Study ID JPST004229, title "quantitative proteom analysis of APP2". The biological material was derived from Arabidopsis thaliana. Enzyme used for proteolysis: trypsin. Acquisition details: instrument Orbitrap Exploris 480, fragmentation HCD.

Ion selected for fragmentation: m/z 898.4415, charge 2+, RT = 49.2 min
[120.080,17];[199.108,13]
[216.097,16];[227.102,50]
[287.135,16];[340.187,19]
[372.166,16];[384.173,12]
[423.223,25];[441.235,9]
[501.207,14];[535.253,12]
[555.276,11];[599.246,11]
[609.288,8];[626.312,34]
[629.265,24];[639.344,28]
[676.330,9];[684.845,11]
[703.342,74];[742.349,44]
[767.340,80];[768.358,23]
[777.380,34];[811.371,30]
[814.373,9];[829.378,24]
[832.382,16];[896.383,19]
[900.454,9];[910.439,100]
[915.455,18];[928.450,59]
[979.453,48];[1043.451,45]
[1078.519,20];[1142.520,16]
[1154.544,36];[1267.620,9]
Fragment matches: 742.349 y7
Peptide call: DLQLQDLVEDGPPNSR
Confidence in the match: tentative
Other candidates: none
Measured neutral mass: 1794.868 Da
Probably co-isolated: AYHEQLSVPEITNAVFEPASM[Oxidation]M[Oxidation]AK (3+, m/z 899.09): 372.166 b3 | 501.207 b4 | 629.265 b5 | 767.340 y7 | 829.378 b7 | 896.383 y8 | 928.450 b8 | 1043.451 y9 | 1142.520 y10 | 1154.544 b10